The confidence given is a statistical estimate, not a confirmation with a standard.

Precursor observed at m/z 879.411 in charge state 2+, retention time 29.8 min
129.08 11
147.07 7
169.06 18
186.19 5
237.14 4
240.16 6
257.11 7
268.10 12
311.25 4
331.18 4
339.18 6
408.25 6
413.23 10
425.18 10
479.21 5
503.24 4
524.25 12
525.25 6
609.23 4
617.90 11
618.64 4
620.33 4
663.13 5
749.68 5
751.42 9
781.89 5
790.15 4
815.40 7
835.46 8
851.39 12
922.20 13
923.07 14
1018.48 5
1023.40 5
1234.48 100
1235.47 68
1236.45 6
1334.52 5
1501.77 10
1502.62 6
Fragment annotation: 129.08 b2, 240.16 b3-NH3, 257.11 b3, 408.25 b5-NH3, 425.18 b5, 503.24 y9-H2O^2+, 524.25 b6, 617.90 y11^2+, 751.42 y14^2+, 815.40 y15^2+, 1023.40 y9, 1234.48 y11, 1235.47 y11 isotope, 1501.77 y14, 1502.62 y14 isotope
First choice: AGQPAVPNSSGEEEVMR 90%
PTMs: none | Chemical formula: C71H116N22O28S | Monoisotopic mass: 1756.8050 Da | Share of listed intensity explained: 61% | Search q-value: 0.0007 | Precursor neutral mass: 1756.807 Da | Residues the ladder does not order: A1-G2, P4-A5, P7-N8, S9-R17

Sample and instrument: organism=Xenopus laevis. Peptides were generated by digestion with trypsin. Run on Orbitrap Fusion, fragmented with HCD. Fragment masses are of low resolution, good to about 0.5 m/z.